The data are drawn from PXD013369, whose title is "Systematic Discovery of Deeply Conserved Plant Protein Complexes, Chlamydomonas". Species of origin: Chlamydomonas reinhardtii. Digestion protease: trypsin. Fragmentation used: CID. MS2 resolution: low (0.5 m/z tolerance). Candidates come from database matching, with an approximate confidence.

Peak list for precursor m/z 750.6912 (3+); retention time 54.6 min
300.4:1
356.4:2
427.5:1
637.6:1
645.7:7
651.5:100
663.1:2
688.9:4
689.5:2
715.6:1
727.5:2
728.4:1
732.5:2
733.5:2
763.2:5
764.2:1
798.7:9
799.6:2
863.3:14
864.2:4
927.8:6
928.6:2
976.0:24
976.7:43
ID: EGLPEEAAESMLEDEGFLKR (fairly high, 90%)
PTMs: none | Chemical formula: C96H152N24O36S | Calculated monoisotopic mass: 2249.0522 Da | Precursor error: -0.2 ppm | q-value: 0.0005 | Protein match: Uncharacterized protein (CHLRE_12g512550v5, A0A2K3D2I0) | Protein positions: 64-83 | Protein's organism: Chlamydomonas reinhardtii | Measured neutral mass: 2249.052 Da | Residues the ladder does not order: E1-G2, E9-R20
Ions assigned:
mz,ion
727.5,y12++
763.2,y13++
798.7,y14++
863.3,y15++
927.8,y16++
976.0,y17++
688.9,y18+++